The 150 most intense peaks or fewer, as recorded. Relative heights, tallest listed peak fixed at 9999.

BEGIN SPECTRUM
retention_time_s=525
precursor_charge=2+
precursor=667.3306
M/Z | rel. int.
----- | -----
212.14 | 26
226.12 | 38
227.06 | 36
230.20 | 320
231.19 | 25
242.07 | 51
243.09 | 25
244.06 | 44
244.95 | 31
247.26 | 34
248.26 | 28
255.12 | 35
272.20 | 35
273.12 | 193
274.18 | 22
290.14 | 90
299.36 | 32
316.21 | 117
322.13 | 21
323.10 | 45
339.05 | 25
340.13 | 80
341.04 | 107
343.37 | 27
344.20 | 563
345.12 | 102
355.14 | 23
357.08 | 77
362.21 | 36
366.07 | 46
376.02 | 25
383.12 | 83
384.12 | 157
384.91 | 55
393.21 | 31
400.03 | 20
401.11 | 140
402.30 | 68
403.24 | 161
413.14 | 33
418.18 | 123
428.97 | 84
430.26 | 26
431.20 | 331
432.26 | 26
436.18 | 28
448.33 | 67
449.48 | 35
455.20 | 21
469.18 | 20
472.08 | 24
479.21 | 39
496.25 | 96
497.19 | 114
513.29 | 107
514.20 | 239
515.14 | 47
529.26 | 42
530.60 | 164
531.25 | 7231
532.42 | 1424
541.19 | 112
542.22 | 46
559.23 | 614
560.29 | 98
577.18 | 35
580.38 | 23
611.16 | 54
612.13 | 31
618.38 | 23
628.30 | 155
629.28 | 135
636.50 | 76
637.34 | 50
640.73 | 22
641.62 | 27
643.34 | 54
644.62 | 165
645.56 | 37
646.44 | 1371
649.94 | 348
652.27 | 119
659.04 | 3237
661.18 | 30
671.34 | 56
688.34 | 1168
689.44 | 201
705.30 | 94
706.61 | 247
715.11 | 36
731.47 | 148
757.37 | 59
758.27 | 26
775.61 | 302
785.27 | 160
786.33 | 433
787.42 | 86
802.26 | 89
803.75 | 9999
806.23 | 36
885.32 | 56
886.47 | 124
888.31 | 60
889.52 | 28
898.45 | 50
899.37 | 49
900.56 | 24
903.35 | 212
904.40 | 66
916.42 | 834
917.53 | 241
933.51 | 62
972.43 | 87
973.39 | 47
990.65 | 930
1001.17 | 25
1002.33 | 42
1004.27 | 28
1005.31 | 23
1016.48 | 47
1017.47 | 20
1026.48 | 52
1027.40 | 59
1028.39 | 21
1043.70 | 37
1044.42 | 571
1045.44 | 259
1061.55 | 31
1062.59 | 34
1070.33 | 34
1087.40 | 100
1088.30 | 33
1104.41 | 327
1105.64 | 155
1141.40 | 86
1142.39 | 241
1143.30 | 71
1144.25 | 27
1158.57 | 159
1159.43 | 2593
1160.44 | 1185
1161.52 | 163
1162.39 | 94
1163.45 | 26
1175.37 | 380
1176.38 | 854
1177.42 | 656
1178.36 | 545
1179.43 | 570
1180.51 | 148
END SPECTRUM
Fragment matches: 531.25 y4; 646.44 y5; 903.35 y7; 990.65 y8; 344.20 b1; 431.20 b2; 559.23 b3; 688.34 b4; 916.42 b6; 1044.42 b7; 1159.43 b8; 514.20 y4-NH3; 786.33 b5-NH3; 1142.39 b8-NH3; 432.26 b2 iso1; 515.14 y4-NH3 iso1; 532.42 y4 iso1; 560.29 b3 iso1; 689.44 b4 iso1; 787.42 b5-NH3 iso1; 904.40 y7 iso1; 917.53 b6 iso1; 1045.44 b7 iso1; 1143.30 b8-NH3 iso1; 1160.44 b8 iso1
Best match: [TMT6plex]-NSQEDLQDR
Certainty: 0.99
Competing matches: none
Modifications: a TMT 6/10/11-plex tag on the N-terminus
Bonds covered: 8 of 8
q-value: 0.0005
Order not shown by the fragments: none

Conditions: The study's record names Homo sapiens and Mus musculus. Experimental condition: material: hippocampus; tmt channels: Ubqln2 knockout and wild type littermates mixed; method: TMT10-plex SPS-MS3, Orbitrap Fusion; fraction: 4. Peptides were generated by digestion with trypsin. MS2 fragmentation method: CID. Low-resolution MS/MS; allow 0.5 m/z on fragment masses.